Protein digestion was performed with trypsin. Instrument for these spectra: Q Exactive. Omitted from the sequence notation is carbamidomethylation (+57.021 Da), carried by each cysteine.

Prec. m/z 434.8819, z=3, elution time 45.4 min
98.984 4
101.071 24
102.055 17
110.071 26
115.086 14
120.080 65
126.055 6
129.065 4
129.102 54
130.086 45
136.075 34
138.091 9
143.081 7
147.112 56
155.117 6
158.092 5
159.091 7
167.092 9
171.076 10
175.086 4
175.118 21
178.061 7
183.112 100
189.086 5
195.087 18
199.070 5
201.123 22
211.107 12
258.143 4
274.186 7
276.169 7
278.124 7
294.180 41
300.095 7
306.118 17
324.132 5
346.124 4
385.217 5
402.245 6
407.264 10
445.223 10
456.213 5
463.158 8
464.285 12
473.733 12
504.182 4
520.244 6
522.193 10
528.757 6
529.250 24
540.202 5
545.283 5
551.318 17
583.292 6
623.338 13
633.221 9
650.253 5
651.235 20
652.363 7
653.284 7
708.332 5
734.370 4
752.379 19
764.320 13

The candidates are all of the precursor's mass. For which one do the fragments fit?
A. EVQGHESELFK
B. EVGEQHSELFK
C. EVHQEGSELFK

A, EVQGHESELFK. Matches (b and y ions) = 7 for A, 4 for B and 4 for C.

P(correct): 99%
Annotated peaks: immonium Q (101.071) | a1 (102.055) | immonium H (110.071) | immonium F (120.080) | y1-H2O (129.102) | y1-NH3 (130.086) | y1 (147.112) | int GH-CO (167.092) | int GH (195.087) | a2 (201.123) | b2-H2O (211.107) | y2-H2O (276.169) | y2 (294.180) | int GHE-H2O (306.118) | int GHE (324.132) | int ESE (346.124) | y3 (407.264) | y7²⁺ (445.223) | y8²⁺ (473.733) | y9-H2O²⁺ (528.757) | y9-NH3²⁺ (529.250) | y5 (623.338) | y6-H2O (734.370) | y6 (752.379)